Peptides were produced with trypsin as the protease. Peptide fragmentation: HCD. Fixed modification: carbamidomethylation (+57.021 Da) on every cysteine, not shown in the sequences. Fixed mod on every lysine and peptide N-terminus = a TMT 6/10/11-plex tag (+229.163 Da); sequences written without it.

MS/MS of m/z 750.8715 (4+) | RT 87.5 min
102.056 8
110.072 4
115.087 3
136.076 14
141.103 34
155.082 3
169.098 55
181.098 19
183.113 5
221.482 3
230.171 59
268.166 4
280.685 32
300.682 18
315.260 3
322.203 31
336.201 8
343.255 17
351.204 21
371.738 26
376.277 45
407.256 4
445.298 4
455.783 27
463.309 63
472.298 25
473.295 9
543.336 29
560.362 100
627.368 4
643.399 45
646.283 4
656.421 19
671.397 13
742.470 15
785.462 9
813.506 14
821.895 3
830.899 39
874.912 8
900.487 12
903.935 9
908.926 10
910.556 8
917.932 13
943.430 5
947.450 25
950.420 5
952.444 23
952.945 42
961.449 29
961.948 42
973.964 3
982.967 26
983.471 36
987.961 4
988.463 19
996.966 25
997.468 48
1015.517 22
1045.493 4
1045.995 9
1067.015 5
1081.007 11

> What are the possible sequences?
{"LEAIEDDSGRETDSSSAPAVT(ph)PSK": "99%"}

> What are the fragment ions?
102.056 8 immonium E
110.072 4 ?
115.087 3 ?
136.076 14 ?
141.103 34 internal AP-CO
155.082 3 ?
169.098 55 internal AP
181.098 19 ?
183.113 5 ?
221.482 3 ?
230.171 59 cleaved tag
268.166 4 internal PAV
280.685 32 y3++
300.682 18 ?
315.260 3 a1
322.203 31 y4-H3PO4++
336.201 8 ?
343.255 17 b1
351.204 21 ?
371.738 26 y5-H3PO4++
376.277 45 y1
407.256 4 y6-H3PO4++
445.298 4 y2-H2O
455.783 27 y7-H3PO4++
463.309 63 y2
472.298 25 b2
473.295 9 ?
543.336 29 b3
560.362 100 y3
627.368 4 ?
643.399 45 y4-H3PO4
646.283 4 ?
656.421 19 b4
671.397 13 ?
742.470 15 y5-H3PO4
785.462 9 b5
813.506 14 y6-H3PO4
821.895 3 b13-H2O++
830.899 39 b13++
874.912 8 ?
900.487 12 b6
903.935 9 ?
908.926 10 b15-H2O++
910.556 8 y7-H3PO4
917.932 13 b15++
943.430 5 ?
947.450 25 ?
950.420 5 ?
952.444 23 b16-H2O++
952.945 42 b16-H2O++ iso1
961.449 29 b16++
961.948 42 b16++ iso1
973.964 3 ?
982.967 26 ?
983.471 36 ?
987.961 4 b17-H2O++
988.463 19 ?
996.966 25 b17++
997.468 48 b17++ iso1
1015.517 22 b7
1045.493 4 b18++
1045.995 9 b18++ iso1
1067.015 5 ?
1081.007 11 b19++

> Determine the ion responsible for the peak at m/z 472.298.
m/z 472.298 is identified as b2, representing the first 2 residues (LE), charge 1+.

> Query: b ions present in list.
b1, b2, b3, b4, b5, b6, b7, b13, b15, b16, b17, b18 and b19.

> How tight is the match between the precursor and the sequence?
The computed m/z is 750.8667; the error is therefore +6.4 ppm.